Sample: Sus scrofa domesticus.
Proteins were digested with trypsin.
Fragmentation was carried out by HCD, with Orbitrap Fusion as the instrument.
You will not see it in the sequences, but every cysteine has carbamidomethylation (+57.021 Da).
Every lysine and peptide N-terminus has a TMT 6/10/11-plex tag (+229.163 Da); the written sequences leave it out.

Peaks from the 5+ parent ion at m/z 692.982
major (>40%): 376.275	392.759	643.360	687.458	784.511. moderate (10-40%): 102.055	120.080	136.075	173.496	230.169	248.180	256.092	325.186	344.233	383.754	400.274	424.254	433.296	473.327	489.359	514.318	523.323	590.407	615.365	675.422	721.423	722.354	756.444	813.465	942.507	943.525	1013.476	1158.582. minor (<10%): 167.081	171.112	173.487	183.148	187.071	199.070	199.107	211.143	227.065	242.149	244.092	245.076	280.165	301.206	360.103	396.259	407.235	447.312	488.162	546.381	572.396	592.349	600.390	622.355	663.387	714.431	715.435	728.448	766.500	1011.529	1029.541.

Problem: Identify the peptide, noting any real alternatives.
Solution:
1. AVNEIGESEPSLPLNVVIQDDEVPPTIK (confidence 99%)

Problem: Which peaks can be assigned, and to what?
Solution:
643.360  b4
392.759  y5^2
376.275  y1
687.458  y4
784.511  y5
756.444  b5
590.407  y3
344.233  y4^2
489.359  y2
230.169  cleaved tag
325.186  internal PLN
813.465  b6
514.318  b3
424.254  internal PLNV
942.507  b7
1158.582  b9
615.365  a4
400.274  b2
102.055  imm. E
383.754  y5-18^2
523.323  internal PLNVV
301.206  b1
187.071  internal GE
572.396  y3-18
1011.529  b8-18
171.112  internal IG
242.149  internal IQ
360.103  internal DDE
183.148  internal LP-28
199.107  internal PT
1029.541  b8
766.500  y5-18
488.162  internal QDDE
227.065  internal DE-18
245.076  internal DE
211.143  internal LP
244.092  internal NE
728.448  a5
622.355  internal PSLPLN

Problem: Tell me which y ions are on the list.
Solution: y1, y2, y3, y4 and y5.

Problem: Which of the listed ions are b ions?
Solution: b1, b2, b3, b4, b5, b6, b7, b8 and b9.

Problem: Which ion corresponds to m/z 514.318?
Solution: The m/z 514.318 peak is b3, meaning the first 3 residues (AVN), charge 1+.

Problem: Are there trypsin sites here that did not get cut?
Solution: None were missed.